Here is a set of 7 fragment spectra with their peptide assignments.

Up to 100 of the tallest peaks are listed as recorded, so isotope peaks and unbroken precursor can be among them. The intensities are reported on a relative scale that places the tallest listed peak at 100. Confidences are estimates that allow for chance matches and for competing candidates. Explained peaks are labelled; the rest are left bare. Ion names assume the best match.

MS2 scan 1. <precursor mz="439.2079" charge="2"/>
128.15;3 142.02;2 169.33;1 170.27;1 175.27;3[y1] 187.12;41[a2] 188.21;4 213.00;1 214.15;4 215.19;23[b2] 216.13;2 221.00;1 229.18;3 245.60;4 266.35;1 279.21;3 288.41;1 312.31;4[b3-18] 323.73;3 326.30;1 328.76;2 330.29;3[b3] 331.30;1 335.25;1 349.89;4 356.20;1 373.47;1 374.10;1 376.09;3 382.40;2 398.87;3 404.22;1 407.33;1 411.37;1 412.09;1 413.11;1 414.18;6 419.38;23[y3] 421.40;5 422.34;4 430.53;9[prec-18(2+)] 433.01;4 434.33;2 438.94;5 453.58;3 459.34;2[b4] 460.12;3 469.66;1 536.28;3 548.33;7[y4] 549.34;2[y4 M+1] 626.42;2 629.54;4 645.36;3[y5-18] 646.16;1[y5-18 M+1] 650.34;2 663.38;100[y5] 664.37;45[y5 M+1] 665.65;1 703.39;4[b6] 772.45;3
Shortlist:
1) DVDEMLR | 95%
Modifications: none
Bond coverage: 4 of 6
Observed mass: 876.401 Da

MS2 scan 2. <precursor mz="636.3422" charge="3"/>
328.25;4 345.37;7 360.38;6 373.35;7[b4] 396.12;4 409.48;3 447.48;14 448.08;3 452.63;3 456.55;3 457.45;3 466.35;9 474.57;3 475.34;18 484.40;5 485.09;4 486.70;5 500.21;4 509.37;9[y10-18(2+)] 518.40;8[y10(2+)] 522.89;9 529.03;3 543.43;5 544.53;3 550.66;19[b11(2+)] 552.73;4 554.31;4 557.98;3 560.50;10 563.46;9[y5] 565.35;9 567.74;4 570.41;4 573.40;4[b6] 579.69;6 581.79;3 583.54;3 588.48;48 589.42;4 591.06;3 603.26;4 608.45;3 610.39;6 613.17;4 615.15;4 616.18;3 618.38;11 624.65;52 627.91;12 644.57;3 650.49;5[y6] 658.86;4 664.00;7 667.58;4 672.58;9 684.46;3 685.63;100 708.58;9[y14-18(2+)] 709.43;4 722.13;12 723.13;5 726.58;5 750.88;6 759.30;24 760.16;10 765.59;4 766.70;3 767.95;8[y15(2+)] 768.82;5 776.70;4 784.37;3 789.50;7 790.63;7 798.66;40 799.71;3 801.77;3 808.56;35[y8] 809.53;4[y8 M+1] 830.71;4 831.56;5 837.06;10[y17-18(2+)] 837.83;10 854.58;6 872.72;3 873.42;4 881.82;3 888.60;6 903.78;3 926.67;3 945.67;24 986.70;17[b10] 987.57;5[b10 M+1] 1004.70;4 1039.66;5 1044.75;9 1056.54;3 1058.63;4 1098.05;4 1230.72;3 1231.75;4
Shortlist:
1) TDGVTVDLANIGTSGFVIK | 99%
Modifications: none
Bond coverage: 7 of 18
Observed mass: 1906.005 Da

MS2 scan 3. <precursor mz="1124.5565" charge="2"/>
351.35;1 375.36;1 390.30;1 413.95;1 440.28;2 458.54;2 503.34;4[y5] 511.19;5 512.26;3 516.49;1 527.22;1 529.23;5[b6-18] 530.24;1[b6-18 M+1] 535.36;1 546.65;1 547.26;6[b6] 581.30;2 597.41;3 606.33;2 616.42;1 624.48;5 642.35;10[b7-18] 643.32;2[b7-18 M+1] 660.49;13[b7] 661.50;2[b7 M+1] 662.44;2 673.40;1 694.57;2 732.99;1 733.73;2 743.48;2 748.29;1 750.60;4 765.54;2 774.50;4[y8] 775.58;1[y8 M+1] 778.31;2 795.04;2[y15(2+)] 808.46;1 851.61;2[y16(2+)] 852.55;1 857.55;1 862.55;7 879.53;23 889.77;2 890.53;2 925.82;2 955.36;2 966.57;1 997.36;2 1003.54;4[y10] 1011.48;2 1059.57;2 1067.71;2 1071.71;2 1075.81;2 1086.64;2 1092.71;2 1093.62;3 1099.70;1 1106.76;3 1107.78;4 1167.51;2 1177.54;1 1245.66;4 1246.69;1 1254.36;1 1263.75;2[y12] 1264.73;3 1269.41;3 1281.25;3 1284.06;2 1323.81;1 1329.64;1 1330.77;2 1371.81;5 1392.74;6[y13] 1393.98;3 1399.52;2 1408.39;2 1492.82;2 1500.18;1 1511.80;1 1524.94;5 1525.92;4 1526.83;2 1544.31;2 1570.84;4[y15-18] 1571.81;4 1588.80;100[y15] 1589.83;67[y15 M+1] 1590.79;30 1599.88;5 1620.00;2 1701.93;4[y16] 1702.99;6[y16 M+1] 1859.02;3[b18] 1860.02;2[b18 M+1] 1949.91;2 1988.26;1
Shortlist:
1) SGETTAIPVEM(+15.99)LNDTGIIEGGK | 99%
Modifications: oxidation on M11
Bond coverage: 8 of 21
Observed mass: 2247.098 Da

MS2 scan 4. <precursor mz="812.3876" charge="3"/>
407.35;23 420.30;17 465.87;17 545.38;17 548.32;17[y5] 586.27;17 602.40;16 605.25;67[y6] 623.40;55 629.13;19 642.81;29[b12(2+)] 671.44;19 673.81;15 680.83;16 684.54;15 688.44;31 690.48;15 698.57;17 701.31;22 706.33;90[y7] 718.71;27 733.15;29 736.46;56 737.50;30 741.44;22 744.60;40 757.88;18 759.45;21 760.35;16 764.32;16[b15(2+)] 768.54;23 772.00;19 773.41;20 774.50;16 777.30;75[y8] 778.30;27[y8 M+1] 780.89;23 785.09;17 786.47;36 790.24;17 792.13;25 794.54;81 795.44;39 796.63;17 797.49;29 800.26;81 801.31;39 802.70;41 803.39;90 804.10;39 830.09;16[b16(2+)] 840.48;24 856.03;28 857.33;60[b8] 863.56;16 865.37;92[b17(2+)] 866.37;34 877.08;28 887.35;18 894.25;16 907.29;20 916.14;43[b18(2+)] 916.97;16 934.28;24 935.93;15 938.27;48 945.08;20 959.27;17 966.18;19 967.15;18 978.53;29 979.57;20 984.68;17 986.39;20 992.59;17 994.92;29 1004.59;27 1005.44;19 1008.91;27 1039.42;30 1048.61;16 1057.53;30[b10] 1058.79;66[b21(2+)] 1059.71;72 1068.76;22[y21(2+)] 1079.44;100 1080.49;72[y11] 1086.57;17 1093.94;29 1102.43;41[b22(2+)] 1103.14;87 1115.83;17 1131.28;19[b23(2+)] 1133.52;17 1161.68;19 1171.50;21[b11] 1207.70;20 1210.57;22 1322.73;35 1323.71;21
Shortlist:
1) DALENSNITVNIADGMATGQTSGR | 90%
Modifications: none
Bond coverage: 14 of 23
Observed mass: 2434.141 Da

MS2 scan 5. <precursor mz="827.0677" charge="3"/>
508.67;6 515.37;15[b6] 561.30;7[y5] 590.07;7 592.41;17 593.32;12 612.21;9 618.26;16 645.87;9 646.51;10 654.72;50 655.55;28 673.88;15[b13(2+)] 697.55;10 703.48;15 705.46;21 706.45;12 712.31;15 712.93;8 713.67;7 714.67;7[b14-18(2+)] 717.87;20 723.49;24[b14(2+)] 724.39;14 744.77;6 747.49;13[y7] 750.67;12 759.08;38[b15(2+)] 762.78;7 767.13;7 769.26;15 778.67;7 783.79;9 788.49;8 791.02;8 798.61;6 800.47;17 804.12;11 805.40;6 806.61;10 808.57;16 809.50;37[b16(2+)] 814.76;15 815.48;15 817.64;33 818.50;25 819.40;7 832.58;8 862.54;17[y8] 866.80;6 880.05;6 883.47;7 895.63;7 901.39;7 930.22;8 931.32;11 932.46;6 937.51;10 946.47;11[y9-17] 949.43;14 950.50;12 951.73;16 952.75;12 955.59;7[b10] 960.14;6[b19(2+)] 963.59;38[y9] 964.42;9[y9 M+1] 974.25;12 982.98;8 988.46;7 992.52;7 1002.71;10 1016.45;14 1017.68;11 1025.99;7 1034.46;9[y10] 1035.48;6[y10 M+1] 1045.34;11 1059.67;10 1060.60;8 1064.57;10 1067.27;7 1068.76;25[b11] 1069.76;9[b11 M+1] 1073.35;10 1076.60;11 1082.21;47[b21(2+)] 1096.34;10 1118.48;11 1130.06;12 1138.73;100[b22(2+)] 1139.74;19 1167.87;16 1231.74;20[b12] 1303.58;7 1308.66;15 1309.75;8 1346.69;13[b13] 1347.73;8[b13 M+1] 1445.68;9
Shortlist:
1) VGGGPFPTELIYDVATDEGDEIGK | 99%
Modifications: none
Bond coverage: 12 of 23
Observed mass: 2478.181 Da

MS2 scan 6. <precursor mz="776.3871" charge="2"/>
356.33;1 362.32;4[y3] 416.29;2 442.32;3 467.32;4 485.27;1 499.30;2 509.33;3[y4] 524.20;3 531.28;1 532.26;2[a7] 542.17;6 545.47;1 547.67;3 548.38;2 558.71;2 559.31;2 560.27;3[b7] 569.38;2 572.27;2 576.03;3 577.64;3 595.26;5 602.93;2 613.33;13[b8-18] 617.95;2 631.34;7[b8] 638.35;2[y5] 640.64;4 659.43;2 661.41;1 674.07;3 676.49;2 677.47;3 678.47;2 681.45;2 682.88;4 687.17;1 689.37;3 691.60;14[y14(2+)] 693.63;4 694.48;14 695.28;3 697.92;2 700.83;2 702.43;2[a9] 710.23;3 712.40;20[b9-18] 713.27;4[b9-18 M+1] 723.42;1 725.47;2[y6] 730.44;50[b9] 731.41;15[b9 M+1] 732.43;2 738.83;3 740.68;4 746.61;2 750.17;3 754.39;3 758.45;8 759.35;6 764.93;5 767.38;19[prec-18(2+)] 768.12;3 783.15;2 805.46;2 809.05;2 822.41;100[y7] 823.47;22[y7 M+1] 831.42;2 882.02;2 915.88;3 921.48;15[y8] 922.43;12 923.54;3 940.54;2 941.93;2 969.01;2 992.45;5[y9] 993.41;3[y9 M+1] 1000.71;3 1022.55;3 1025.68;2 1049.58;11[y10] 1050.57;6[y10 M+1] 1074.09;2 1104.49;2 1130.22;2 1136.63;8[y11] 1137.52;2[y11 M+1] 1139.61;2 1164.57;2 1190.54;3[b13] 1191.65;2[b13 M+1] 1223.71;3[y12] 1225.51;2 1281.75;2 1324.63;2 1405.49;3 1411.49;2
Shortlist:
1) AVTGSSGAVPSEFSQK | 99%
Modifications: none
Bond coverage: 11 of 15
Observed mass: 1550.760 Da

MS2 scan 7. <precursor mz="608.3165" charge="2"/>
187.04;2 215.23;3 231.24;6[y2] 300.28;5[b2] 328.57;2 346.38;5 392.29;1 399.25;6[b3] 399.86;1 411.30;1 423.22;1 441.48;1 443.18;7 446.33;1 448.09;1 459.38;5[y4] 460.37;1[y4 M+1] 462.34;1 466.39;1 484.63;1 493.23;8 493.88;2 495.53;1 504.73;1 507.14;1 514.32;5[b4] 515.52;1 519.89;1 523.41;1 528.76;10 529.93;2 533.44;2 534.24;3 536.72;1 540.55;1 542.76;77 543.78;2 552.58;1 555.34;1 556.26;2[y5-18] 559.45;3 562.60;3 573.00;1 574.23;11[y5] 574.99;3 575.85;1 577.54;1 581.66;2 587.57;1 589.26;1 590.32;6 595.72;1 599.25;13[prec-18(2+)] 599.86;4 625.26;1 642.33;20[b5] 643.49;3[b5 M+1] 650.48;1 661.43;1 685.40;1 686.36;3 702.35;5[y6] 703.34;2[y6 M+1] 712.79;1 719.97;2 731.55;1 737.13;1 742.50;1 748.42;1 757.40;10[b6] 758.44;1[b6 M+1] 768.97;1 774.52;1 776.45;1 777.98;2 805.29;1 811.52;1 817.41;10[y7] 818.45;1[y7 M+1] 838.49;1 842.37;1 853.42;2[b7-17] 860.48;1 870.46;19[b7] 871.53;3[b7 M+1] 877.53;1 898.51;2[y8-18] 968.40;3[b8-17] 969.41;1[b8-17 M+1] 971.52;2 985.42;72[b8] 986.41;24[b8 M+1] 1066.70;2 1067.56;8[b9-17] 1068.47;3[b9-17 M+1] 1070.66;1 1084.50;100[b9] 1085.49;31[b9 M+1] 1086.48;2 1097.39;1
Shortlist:
1) LWVDQDLDVI | 99%
Modifications: none
Bond coverage: 8 of 9
Observed mass: 1214.618 Da

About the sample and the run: Organisms in this study: Bathymodiolus thermophilus and Bathymodiolus azoricus. Sample details: material: gill tissue. Proteins were digested with trypsin. Fragment m/z values are accurate only to about 0.5.